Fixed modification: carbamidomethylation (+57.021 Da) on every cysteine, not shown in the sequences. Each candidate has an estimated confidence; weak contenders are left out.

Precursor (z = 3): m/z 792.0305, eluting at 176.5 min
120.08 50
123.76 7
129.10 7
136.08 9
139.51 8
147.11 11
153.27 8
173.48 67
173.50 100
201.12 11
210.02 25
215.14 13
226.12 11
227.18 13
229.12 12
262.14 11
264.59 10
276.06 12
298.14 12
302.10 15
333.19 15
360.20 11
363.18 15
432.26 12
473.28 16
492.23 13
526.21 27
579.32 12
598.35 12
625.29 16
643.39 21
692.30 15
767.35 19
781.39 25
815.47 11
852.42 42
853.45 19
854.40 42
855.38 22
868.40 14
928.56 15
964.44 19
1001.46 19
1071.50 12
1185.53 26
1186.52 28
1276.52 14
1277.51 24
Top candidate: ELADDVVGSVLDCFSFQETDK
Est. probability: 90%
Elemental formula: C102H156N24O39S; Calculated mass: 2373.0682 Da; Share of listed intensity explained: 35%; Bonds covered: 8 of 20; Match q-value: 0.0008; Species: Mus musculus; Neutral mass: 2373.070 Da
Marked peaks: immonium F at 120.08, y1-H2O at 129.10, y1 at 147.11, a2 at 215.14, y2 at 262.14, internal-ADD at 302.10, y3 at 363.18, y4 at 492.23, b5-H2O at 526.21, b6-H2O at 625.29, y6 at 767.35, b8-H2O at 781.39, y7 at 854.40, b9-H2O at 868.40, y17-H2O(2+) at 964.44, y8 at 1001.46, y10 at 1276.52

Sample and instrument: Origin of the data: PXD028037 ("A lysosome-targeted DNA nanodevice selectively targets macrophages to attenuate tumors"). Material from Mus musculus was analysed. Enzyme used for proteolysis: trypsin. Mass spectrometer: Orbitrap Fusion Lumos. Fragmentation method: HCD.